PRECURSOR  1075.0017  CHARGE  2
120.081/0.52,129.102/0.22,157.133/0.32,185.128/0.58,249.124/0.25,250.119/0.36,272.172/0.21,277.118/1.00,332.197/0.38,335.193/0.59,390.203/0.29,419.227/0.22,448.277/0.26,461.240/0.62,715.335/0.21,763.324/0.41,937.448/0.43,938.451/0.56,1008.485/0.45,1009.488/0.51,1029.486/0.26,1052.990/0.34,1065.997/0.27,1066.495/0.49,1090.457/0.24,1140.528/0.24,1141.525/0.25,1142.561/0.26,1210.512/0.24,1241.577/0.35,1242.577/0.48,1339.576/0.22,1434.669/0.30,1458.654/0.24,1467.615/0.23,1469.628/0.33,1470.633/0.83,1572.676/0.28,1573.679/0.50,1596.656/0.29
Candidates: no reliable match
Observed mass: 2147.989 Da

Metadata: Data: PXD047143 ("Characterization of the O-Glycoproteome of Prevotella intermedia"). Material from Prevotella intermedia ATCC 25611 = DSM 20706 was analysed. Sample conditions: strain: ATCC 25611. Digestion enzyme: trypsin. Instrument = Orbitrap Fusion Lumos.